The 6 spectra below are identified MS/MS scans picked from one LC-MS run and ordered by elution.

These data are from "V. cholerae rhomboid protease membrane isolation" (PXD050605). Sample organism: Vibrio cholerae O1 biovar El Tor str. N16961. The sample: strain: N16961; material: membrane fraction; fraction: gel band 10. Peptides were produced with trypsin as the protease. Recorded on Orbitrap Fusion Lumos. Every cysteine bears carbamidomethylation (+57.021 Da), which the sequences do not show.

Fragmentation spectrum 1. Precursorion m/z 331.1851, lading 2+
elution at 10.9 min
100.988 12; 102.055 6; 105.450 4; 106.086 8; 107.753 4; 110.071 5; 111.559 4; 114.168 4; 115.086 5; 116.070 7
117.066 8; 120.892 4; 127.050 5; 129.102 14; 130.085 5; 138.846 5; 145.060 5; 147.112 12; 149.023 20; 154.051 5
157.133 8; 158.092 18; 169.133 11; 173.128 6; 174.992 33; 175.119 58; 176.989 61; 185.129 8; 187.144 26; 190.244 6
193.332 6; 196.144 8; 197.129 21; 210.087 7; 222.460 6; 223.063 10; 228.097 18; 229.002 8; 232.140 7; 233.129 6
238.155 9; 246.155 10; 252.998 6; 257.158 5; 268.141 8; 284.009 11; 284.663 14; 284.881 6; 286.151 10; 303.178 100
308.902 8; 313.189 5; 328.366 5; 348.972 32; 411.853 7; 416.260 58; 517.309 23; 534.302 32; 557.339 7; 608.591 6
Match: GSTLGAR [0.99]
Mods: none | Error: +0.2 ppm | Bond coverage: 5 of 6 | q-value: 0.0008 | Protein's organism: Vibrio cholerae | Neutral mass: 660.356 Da
Fragment assignments:
ion	m/z
a2	117.066
b2-H2O	127.050
b2	145.060
y1-NH3	158.092
y1	175.119
b3-H2O	228.097
y2	246.155
y3-NH3	286.151
y3	303.178
y4	416.260
y5	517.309

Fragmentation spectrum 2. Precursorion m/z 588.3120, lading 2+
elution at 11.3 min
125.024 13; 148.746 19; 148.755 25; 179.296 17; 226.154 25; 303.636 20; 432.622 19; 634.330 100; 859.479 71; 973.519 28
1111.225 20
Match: TTNPKPAYQR [0.90]
Mods: none | Error: -0.0 ppm | Bond coverage: 3 of 9 | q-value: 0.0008 | Protein's organism: Vibrio cholerae | Neutral mass: 1174.609 Da
Fragment assignments:
ion	m/z
int. PK	226.154
y5	634.330
y7	859.479
y8	973.519

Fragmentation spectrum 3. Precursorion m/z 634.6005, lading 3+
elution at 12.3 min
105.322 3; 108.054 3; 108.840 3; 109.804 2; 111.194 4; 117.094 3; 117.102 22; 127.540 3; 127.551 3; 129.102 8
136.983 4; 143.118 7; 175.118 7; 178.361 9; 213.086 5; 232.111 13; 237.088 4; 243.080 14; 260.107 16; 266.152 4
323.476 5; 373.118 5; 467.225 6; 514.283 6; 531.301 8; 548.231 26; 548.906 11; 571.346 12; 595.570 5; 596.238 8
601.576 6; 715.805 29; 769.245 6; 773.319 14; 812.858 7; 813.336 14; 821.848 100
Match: VCPDCSGHDEVDEARR [0.90]
Mods: only the fixed ones | Error: +0.2 ppm | Bond coverage: 6 of 15 | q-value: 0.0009 | Protein's organism: Vibrio cholerae | Neutral mass: 1900.780 Da
Fragment assignments:
ion	m/z
y1	175.118
int. PD	213.086
a2	232.111
b2	260.107
y4^2	266.152
int. CPD	373.118
y4	531.301
y14^3	548.231
y15^3	601.576
y12^2	715.805
y13^2	773.319
y14-NH3^2	813.336
y14^2	821.848

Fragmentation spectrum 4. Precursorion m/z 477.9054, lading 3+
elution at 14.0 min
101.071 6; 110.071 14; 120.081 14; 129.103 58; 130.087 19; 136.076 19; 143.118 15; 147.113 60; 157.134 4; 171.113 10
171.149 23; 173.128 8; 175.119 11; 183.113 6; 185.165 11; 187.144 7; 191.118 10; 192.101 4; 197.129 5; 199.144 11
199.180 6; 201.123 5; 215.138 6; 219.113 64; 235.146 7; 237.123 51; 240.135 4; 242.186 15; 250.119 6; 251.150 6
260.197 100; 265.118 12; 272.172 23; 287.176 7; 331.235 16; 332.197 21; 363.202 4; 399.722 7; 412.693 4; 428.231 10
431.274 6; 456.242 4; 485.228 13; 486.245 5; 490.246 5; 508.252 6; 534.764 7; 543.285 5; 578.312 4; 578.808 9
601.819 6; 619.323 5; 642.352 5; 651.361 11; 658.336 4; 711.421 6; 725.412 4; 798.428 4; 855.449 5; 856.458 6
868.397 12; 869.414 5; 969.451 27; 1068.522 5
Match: TYVVTGDEKYEK [0.90]
Mods: none | Error: +1.0 ppm | Bond coverage: 5 of 11 | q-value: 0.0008 | Protein's organism: Vibrio cholerae | Neutral mass: 1430.694 Da
Fragment assignments:
ion	m/z
y1-H2O	129.103
y1-NH3	130.087
imm(Y)	136.076
y1	147.113
a2	237.123
b2	265.118
y8^2	485.228
y9^2	534.764
y7	868.397
y8	969.451
y9	1068.522

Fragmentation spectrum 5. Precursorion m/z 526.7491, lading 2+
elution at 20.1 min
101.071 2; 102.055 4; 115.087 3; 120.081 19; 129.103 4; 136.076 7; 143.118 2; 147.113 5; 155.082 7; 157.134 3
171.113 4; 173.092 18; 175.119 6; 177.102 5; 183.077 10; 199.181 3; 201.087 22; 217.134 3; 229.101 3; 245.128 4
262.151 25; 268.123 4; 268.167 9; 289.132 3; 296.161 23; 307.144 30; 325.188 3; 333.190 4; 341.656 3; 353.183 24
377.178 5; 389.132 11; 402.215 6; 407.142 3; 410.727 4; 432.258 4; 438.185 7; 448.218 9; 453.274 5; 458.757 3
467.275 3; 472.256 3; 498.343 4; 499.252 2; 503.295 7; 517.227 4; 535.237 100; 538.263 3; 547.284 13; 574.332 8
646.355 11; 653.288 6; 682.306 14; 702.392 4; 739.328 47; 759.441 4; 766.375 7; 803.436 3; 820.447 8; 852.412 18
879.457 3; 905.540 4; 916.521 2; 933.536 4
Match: EALGFPMCK [0.99]
Mods: only the fixed ones | Error: +0.5 ppm | Bond coverage: 7 of 8 | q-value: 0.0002 | Protein's organism: Vibrio cholerae | Neutral mass: 1051.484 Da
Fragment assignments:
ion	m/z
a1	102.055
imm(F)	120.081
y1-H2O	129.103
int. LG-CO	143.118
y1	147.113
int. LG	171.113
a2	173.092
b2-H2O	183.077
b2	201.087
int. FP-CO	217.134
int. PM	229.101
int. FP	245.128
y4^2	268.123
y2-H2O	289.132
b3-H2O	296.161
y2	307.144
y5^2	341.656
b4-H2O	353.183
int. PMC	389.132
y3	438.185
y4-H2O	517.227
y4	535.237
y5	682.306
y6	739.328
y7	852.412
Looks chimeric with: KRPFYQIVVADSR (3+), giving y1 175.119, y2 262.151, y3 377.178, y4 448.218, y5 547.284, y6 646.355, y7 759.441, b6 820.447, b7 933.536

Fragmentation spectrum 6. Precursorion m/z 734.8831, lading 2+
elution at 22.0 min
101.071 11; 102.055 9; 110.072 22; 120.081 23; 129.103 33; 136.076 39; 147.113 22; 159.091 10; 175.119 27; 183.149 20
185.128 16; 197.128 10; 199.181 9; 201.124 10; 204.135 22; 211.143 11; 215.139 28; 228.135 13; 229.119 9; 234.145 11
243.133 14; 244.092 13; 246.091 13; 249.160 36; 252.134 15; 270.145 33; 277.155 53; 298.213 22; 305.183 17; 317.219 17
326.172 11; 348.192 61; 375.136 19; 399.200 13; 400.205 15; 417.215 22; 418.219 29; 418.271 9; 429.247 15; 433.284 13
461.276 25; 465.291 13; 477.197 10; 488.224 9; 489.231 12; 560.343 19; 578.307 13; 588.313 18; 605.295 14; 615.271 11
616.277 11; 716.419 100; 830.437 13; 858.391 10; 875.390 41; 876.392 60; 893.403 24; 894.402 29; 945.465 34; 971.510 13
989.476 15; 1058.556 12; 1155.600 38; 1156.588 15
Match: ELAPIDEIVGQER [0.99]
Mods: none | Error: -3.6 ppm | Bond coverage: 7 of 12 | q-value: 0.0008 | Protein's organism: Vibrio cholerae | Neutral mass: 1467.752 Da
Fragment assignments:
ion	m/z
imm(Q)	101.071
a1	102.055
y1	175.119
a2	215.139
b2	243.133
y10^2	578.307
y5	588.313
y7	830.437
y8	945.465
y9	1058.556
y10	1155.600